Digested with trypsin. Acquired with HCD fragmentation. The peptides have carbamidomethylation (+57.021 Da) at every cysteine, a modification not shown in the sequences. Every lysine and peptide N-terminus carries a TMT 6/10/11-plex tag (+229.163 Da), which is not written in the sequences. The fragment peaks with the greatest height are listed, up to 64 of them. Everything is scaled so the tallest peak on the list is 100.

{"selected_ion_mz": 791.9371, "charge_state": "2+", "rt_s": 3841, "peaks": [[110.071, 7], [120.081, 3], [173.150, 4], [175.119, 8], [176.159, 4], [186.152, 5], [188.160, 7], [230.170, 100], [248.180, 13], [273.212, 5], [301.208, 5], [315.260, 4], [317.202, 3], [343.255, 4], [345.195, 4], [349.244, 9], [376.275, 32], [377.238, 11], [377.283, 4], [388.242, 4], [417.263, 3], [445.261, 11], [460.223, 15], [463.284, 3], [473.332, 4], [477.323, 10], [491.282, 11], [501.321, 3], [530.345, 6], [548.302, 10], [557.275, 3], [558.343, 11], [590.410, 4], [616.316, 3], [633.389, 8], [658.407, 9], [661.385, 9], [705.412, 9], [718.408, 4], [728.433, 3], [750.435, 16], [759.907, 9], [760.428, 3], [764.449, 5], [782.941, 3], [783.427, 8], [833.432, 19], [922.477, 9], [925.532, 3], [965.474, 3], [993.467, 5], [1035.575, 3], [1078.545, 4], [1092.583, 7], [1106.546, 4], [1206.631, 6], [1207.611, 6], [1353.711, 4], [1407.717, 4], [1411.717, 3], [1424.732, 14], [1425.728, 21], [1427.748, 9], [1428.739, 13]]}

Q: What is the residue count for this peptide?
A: 10 residues long.

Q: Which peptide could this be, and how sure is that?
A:
1) FNGLGDCLTK - 0.99

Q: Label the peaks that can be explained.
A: {"120.081": "imm F", "230.170": "tag ion", "349.244": "a1", "376.275": "y1", "377.238": "b1", "463.284": "a2", "477.323": "y2", "491.282": "b2", "548.302": "b3", "590.410": "y3", "633.389": "a4", "661.385": "b4", "718.408": "b5", "750.435": "y4", "783.427": "precursor-NH3^2", "833.432": "b6", "922.477": "y6", "965.474": "a7", "993.467": "b7", "1035.575": "y7", "1092.583": "y8", "1106.546": "b8", "1206.631": "y9", "1207.611": "b9"}